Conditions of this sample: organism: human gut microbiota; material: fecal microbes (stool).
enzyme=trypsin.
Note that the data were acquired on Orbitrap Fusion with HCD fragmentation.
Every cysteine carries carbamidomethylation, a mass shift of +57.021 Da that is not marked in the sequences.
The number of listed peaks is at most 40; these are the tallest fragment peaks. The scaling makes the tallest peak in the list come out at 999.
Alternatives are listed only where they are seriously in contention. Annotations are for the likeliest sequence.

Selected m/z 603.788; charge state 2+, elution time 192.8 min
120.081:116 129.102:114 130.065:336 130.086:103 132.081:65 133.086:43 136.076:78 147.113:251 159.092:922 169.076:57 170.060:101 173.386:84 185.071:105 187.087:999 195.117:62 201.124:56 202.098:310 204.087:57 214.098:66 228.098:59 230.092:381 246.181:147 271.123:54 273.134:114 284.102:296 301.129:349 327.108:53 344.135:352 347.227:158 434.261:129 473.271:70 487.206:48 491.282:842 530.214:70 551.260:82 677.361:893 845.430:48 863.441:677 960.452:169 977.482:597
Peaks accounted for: 129.102 y1-H2O | 130.086 y1-NH3 | 147.113 y1 | 159.092 imm W | 201.124 internal TV | 202.098 a1 | 230.092 b1 | 246.181 y2 | 273.134 internal NW-CO | 301.129 internal NW | 327.108 b2-NH3 | 344.135 b2 | 347.227 y3 | 434.261 y4 | 473.271 y5-H2O | 487.206 internal NWW | 491.282 y5 | 530.214 b3 | 677.361 y6 | 845.430 y7-H2O | 863.441 y7 | 960.452 y8-NH3 | 977.482 y8
Rank 1: (carb)-WNWWGSTVK (80%)
Precursor neutral mass: 1205.561 Da